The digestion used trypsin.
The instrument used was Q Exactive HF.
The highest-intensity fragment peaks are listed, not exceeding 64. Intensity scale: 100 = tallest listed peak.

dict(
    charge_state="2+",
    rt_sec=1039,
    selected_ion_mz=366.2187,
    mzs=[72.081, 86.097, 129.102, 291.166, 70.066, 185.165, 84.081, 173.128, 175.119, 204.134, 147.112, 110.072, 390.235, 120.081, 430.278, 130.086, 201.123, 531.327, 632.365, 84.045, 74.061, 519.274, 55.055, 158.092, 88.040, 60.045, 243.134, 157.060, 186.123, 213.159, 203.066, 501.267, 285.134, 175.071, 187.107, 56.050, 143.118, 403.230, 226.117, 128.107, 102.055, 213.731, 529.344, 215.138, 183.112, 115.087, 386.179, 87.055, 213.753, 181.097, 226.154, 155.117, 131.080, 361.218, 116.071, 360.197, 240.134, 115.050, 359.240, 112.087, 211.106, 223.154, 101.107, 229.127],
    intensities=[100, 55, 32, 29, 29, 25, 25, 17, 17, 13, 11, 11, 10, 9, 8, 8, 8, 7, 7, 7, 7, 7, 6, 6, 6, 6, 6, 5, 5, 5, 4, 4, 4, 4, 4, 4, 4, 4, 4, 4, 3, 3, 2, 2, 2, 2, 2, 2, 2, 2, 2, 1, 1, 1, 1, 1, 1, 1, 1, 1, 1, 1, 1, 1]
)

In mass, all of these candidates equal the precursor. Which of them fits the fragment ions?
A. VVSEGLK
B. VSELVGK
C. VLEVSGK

Answer: C
Counting the matched b and y ions gives 2 for A, 4 for B and 7 for C.

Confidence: almost certain, 99%
Explained peaks: 72.08 -> immonium V | 86.10 -> immonium L/I | 129.10 -> y_1-H2O | 291.17 -> y_3 | 185.17 -> a_2 | 84.08 -> immonium K-NH3 | 204.13 -> y_2 | 147.11 -> y_1 | 390.24 -> y_4 | 130.09 -> y_1-NH3 | 632.37 -> y_6 | 84.05 -> immonium E-H2O | 519.27 -> y_5 | 60.05 -> immonium S | 243.13 -> internal LE | 186.12 -> y_2-H2O | 213.16 -> b_2 | 501.27 -> y_5-H2O | 187.11 -> y_2-NH3 | 102.06 -> immonium E | 215.14 -> internal LE-CO | 101.11 -> immonium K